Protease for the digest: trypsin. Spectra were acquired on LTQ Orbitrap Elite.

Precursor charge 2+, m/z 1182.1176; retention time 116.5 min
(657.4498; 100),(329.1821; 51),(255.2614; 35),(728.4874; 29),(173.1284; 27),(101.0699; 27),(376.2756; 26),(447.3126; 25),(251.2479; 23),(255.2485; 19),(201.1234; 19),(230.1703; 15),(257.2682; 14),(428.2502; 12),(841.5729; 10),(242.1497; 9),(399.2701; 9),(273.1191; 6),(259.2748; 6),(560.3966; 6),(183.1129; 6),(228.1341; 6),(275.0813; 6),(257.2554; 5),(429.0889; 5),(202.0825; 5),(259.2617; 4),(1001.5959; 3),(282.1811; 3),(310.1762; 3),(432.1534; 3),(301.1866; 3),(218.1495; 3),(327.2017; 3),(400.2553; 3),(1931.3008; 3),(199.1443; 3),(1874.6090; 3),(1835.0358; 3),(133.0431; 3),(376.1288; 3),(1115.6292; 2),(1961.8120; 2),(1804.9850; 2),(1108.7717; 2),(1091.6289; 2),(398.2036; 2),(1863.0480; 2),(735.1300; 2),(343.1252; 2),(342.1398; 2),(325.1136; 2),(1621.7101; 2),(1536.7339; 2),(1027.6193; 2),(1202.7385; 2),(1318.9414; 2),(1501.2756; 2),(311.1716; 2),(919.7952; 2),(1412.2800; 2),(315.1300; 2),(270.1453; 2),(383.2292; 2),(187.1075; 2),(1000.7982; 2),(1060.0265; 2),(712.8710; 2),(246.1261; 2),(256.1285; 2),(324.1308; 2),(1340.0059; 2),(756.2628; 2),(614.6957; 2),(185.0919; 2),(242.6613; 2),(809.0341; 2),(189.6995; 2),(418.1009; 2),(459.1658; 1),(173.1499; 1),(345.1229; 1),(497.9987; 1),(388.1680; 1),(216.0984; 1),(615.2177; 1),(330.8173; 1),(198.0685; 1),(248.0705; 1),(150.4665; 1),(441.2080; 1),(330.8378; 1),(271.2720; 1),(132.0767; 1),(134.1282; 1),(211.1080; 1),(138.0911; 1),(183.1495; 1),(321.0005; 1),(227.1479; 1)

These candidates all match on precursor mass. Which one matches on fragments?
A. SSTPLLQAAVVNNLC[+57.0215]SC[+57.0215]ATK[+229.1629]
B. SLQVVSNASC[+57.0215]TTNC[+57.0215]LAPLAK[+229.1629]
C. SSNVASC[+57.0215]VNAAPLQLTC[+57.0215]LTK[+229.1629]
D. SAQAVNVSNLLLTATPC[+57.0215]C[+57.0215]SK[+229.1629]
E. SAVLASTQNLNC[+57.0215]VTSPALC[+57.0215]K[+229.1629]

B

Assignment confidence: confident, 99%
Annotation:
* 376.28 = y1
* 447.31 = y2
* 560.40 = y3
* 657.45 = y4
* 728.49 = y5
* 841.57 = y6
* 1001.60 = y7
* 201.12 = b2
* 329.18 = b3
* 428.25 = b4
* 183.11 = b2-H2O
* 311.17 = b3-H2O
* 173.13 = a2
* 301.19 = a3
* 400.26 = a4
* 187.11 = int. VS
* 199.14 = int. VV
* 202.08 = int. SN
* 216.10 = int. TN
* 228.13 = int. QV
* 242.15 = int. LQ
* 248.07 = int. SC[+57.0215]
* 273.12 = int. SNA
* 275.08 = int. NC[+57.0215]
* 282.18 = int. LAP
* 327.20 = int. QVV
* 376.13 = int. TNC[+57.0215]
* 388.17 = int. NC[+57.0215]L
* 101.07 = immonium Q
* 133.04 = immonium C(cam)
* 230.17 = tag ion